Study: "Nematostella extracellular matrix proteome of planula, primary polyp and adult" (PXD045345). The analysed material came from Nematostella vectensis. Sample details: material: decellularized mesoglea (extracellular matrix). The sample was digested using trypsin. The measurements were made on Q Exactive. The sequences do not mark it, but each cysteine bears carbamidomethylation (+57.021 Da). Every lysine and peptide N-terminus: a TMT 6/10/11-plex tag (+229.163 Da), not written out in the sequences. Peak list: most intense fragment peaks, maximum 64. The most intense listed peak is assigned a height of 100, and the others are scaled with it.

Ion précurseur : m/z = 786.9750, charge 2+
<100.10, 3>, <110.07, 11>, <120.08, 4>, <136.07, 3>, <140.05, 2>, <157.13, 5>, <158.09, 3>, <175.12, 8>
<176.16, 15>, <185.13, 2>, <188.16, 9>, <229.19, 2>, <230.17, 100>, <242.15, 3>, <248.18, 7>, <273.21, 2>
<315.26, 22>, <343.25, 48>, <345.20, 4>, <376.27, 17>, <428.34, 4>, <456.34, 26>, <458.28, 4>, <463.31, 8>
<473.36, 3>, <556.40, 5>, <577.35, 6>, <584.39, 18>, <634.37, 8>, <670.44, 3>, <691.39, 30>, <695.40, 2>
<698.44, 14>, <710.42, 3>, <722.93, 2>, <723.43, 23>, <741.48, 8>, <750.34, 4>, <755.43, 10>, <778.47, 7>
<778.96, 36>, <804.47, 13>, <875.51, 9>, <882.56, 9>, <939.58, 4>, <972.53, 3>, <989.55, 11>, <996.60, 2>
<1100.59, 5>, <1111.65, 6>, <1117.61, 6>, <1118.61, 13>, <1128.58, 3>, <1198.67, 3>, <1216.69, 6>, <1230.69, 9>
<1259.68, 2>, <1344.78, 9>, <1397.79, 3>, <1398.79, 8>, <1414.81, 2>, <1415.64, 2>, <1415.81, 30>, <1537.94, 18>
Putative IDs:
#1 LLQNALGGNSK [secure]
Chemical formula: C63[13C]8H123N17[15N]2O20
Mass error: -2.9 ppm
Backbone bonds with an ion: 10 of 10
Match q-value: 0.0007
Protein: Kinesin-like protein 6 (NEMVEDRAFT_v1g245960, A7SL10)
Protein positions: 316-326
Marked peaks:
m/z 157.13: internal AL-CO
m/z 185.13: internal AL
m/z 230.17: whole tag
m/z 242.15: internal LQ
m/z 315.26: a1
m/z 343.25: b1
m/z 376.27: y1
m/z 428.34: a2
m/z 456.34: b2
m/z 463.31: y2
m/z 556.40: a3
m/z 577.35: y3
m/z 584.39: b3
m/z 634.37: y4
m/z 670.44: a4
m/z 691.39: y5
m/z 698.44: b4
m/z 778.47: parent-NH3(2+)
m/z 804.47: y6
m/z 875.51: y7
m/z 882.56: b6
m/z 939.58: b7
m/z 972.53: y8-NH3
m/z 989.55: y8
m/z 996.60: b8
m/z 1100.59: y9-NH3
m/z 1117.61: y9
m/z 1230.69: y10